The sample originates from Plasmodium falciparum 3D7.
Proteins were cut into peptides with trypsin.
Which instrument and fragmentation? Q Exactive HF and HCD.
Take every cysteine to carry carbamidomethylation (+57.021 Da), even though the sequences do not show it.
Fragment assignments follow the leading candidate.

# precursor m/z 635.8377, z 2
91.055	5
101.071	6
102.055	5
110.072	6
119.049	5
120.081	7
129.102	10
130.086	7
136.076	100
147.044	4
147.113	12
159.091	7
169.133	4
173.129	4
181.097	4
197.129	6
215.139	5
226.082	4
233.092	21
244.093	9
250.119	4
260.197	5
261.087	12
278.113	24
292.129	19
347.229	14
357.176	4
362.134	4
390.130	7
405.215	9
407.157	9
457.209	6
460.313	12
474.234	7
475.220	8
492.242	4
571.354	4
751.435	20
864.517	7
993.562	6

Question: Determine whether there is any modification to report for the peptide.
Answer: None to report.

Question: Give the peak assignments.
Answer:
y1 147.11
y2 260.20
y3 347.23
y4 460.31
y6 751.44
y7 864.52
y8 993.56
b2 278.11
b3 407.16
y1-H2O 129.10
y1-NH3 130.09
b2-NH3 261.09
b3-NH3 390.13
a2 250.12
int(NE-H2O) 226.08
int(NE) 244.09
int(YQ) 292.13
int(NEI) 357.18
int(IYQ) 405.22
int(YQLS) 492.24
imm. Q 101.07
imm. E 102.06
imm. Y 136.08

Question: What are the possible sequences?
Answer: YNEIYQLSIK [very strong, 99%]

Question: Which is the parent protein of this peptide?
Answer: phosphatidylinositol 3-kinase (PF3D7_0515300, Q8I3V5), residues 1867 to 1876.